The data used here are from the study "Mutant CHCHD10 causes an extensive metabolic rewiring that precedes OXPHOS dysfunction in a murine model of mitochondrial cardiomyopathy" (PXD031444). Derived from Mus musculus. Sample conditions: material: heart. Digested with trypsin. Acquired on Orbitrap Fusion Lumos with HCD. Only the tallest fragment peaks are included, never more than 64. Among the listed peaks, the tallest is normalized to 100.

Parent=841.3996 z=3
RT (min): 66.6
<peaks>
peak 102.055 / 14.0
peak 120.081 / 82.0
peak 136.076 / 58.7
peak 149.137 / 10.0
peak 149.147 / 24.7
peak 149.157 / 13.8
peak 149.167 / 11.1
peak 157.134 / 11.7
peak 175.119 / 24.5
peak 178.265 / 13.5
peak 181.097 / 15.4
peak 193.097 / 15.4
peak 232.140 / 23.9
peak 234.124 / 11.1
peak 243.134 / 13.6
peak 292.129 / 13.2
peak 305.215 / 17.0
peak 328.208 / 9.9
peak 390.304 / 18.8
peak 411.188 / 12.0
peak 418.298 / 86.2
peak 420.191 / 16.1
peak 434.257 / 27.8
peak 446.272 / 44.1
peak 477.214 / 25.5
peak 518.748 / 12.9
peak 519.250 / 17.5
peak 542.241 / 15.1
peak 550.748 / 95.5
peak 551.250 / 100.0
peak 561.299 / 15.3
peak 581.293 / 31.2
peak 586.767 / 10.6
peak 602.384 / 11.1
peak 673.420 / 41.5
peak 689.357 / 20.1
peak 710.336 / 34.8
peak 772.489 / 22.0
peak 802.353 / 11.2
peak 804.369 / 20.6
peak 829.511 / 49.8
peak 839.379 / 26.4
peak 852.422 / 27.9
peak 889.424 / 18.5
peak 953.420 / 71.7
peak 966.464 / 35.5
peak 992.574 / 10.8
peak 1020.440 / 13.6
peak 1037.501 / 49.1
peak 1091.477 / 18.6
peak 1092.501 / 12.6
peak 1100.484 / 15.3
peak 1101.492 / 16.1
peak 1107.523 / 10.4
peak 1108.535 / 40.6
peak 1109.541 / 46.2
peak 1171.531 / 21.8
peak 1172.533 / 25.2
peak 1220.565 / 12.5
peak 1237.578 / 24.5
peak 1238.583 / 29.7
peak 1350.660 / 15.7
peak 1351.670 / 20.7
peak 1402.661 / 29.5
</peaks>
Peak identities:
| m/z | ion |
|---|---|
| 175.119 | y(1) +R |
| 232.140 | y(2) +G |
| 446.272 | y(4) +TI |
| 561.299 | y(5) +D |
| 689.357 | y(6) +Q |
| 852.422 | y(7) +Y |
| 966.464 | y(8) +N |
| 1037.501 | y(9) +A |
| 519.250 | y(9)²⁺ |
| 1108.535 | y(10) +A |
| 1237.578 | y(11) +E |
| 1350.660 | y(12) +L |
| 434.257 | b(1) +[TMTpro]-E |
| 581.293 | b(2) +M[Oxidation] |
| 710.336 | b(3) +E |
| 839.379 | b(4) +E |
| 953.420 | b(5) +N |
| 1100.484 | b(6) +F |
| 1171.531 | b(7) +A |
| 889.424 | b(5)-CH4SO |
| 1107.523 | b(7)-CH4SO |
| 243.134 | int(LE) |
| 292.129 | int(YQ) |
| 102.055 | Imm-E |
| 120.081 | Imm-F |
| 136.076 | Imm-Y |
| 305.215 | whole tag |
| 1101.492 | b(6) iso1 |
| 1109.541 | y(10) iso1 |
| 1172.533 | b(7) iso1 |
| 1238.583 | y(11) iso1 |
| 1351.670 | y(12) iso1 |
Candidate peptides:
1) [TMTpro]-EM[Oxidation]EENFALEAANYQDTIGR as its M+1 isotope | 0.90
Formula: C101[13C]7H166N26[15N]2O39S | Share of listed intensity explained: 54% | Backbone bonds with an ion: 17 of 18 | Observed mass: 2521.177 Da (M+1 peak) | Residues the ladder does not order: T16-I17